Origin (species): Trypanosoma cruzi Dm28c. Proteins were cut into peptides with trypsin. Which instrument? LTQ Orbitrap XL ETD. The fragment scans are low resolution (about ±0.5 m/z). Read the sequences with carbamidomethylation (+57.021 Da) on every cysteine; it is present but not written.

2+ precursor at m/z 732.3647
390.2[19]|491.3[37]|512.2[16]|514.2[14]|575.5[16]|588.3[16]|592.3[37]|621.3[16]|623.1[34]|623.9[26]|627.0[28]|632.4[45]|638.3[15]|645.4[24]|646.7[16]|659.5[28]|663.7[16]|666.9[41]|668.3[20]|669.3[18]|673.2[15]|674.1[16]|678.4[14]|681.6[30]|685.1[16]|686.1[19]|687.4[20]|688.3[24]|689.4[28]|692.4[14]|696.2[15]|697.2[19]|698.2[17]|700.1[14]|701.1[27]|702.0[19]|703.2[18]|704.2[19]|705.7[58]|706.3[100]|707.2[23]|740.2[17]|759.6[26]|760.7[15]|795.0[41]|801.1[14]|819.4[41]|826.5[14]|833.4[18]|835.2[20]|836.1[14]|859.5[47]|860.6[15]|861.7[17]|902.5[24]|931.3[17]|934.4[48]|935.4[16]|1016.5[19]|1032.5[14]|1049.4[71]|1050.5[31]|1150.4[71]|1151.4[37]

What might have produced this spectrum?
{"LSLTDDINTTNEK": "99%"}

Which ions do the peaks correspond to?
y3 at 390.2; y4 at 491.3; y5 at 592.3; y6 at 706.3; y7 at 819.4; y8 at 934.4; y9 at 1049.4; y10 at 1150.4; y11^2 at 632.4; b6 at 645.4; y6-18 at 688.3; y9-17 at 1032.5; b5-18 at 512.2; y6 iso1 at 707.2; y8 iso1 at 935.4; y9 iso1 at 1050.5; y10 iso1 at 1151.4

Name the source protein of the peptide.
aspartate--tRNA ligase (TCDM_08491, V5AS93), residues 425 to 437.

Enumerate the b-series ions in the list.
b6.

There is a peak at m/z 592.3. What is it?
The signal at m/z 592.3 is annotated y5: the last 5 residues (TTNEK), charge 1+.

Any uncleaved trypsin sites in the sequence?
Zero.